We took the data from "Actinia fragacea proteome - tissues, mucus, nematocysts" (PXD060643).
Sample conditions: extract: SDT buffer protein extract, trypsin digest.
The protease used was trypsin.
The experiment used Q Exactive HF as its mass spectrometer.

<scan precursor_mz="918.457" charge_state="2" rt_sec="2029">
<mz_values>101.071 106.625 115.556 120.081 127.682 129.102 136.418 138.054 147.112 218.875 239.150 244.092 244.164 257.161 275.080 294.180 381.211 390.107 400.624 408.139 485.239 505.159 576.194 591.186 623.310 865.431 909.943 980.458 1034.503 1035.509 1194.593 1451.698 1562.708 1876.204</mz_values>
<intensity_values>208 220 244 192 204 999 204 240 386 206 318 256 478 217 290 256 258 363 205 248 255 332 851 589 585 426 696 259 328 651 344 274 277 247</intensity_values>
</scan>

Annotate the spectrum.
101.07	Q immonium
120.08	F immonium
129.10	y1-H2O
147.11	y1
239.15	b2-H2O
257.16	b2
294.18	y2
381.21	y3
623.31	y5
865.43	y7
909.94	precursor-NH3²⁺
980.46	y8
1194.59	y10
1451.70	y12
1562.71	y13-NH3

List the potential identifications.
KQQEQTLDEINQSFK
Reliability: 99%
Alternative assignments: nothing close